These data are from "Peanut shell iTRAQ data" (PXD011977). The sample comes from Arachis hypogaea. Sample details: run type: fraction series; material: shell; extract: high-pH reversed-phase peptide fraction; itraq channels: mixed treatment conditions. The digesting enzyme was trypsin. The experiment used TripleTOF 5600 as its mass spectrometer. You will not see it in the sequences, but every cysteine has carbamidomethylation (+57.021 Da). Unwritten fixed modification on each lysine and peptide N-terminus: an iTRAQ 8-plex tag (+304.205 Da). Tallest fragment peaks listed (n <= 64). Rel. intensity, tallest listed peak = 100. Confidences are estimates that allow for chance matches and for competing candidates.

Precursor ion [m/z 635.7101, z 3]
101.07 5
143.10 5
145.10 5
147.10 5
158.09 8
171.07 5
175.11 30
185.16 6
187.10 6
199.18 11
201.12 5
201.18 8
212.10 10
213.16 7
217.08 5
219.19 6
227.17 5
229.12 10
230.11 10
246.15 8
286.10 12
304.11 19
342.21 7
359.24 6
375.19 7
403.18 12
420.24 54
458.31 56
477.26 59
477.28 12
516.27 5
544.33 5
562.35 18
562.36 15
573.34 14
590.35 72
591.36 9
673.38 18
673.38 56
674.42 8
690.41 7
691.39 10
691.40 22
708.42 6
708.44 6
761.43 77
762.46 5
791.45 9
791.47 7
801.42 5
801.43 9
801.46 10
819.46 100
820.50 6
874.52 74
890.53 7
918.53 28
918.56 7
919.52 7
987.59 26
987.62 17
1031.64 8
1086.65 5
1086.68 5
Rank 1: DGLTQVLISTDVLAR
Match confidence: 99%
Alternatives: -
Mods: only the fixed ones | Elemental formula: C76[13C]7H145N22[15N]O27 | Precursor mass error: +10.4 ppm | Bond coverage: 12 of 14 | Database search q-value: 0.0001 | Observed mass: 1904.108 Da
Explained peaks:
| m/z | ion |
|---|---|
| 819.46 | b5 |
| 761.43 | y7 |
| 874.52 | y8 |
| 590.35 | b3 |
| 477.26 | b2 |
| 673.38 | b4-H2O |
| 458.31 | y4 |
| 420.24 | b1 |
| 918.53 | b6 |
| 987.59 | y9 |
| 562.35 | a3 |
| 573.34 | y5 |
| 403.18 | internal STDV |
| 691.39 | b4 |
| 229.12 | y2-NH3 |
| 801.43 | b5-H2O |
| 246.15 | y2 |
| 342.21 | y3-NH3 |
| 890.53 | a6 |
| 359.24 | y3 |
| 1086.65 | y10 |